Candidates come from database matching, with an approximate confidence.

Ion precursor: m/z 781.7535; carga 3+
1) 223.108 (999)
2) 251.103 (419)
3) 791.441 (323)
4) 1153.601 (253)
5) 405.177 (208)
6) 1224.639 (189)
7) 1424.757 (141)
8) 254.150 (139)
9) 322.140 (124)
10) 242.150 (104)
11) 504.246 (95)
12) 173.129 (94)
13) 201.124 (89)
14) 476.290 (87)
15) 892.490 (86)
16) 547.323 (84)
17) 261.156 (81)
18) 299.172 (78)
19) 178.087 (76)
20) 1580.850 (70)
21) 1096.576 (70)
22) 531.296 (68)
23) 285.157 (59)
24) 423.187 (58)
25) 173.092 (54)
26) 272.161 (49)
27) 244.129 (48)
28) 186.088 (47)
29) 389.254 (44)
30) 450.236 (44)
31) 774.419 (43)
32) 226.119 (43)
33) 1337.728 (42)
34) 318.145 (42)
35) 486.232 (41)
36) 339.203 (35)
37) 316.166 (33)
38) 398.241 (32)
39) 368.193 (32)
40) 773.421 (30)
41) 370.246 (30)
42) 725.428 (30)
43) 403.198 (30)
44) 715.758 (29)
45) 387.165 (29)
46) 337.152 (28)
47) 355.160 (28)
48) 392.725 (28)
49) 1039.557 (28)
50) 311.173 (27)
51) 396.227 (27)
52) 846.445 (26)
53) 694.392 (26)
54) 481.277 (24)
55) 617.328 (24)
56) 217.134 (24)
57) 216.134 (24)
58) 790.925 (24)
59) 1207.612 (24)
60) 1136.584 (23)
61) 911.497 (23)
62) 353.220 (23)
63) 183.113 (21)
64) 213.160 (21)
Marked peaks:
261.156	y2
389.254	y3
547.323	y5
694.392	y6
791.441	y7
396.227	y7++
892.490	y8
1039.557	y9
1096.576	y10
1153.601	y11
1224.639	y12
1337.728	y13
1424.757	y14
1580.850	y16
790.925	y16++
911.497	y18++
251.103	b2
322.140	b3
423.187	b4
244.129	y2-NH3
774.419	y7-NH3
1136.584	y11-NH3
1207.612	y12-NH3
846.445	y17-NH3++
405.177	b4-H2O
504.246	b5-H2O
617.328	b6-H2O
223.108	a2
173.092	int AT
173.129	int TV-CO
183.113	int TV-H2O
186.088	int QG
201.124	int TV
213.160	int VL
216.134	int SK
242.150	int LQ
254.150	int ATV-H2O
272.161	int ATV
285.157	int QGV
299.172	int LQG
316.166	int PFA
398.241	int VLQG
403.198	int GFTP
531.296	int PFASK
Rank 1: SYATVLQGVSLAGGFTPFASKNK
ID confidence: 99%
Mods: none | Formula: C107H167N27O32 | Precursor error: +5.0 ppm | Intensity explained: 86% | Cleavages seen: 17 of 22 | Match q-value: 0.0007 | Measured neutral mass: 2342.239 Da | Residues the ladder does not order: S1-Y2, L6-Q7, G8-V9, A19-S20, N22-K23

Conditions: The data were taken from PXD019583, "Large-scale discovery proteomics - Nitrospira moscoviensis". Species: Nitrospira moscoviensis. Recorded for this sample: strain: M-1; genome: NZ_CP011801.1; material: cells; medium: NOB mineral salts medium with nitrite; setting: membrane bioreactor, steady state; extract: membrane protein fraction (DDM solubilised). Digested with trypsin. Run on Q Exactive.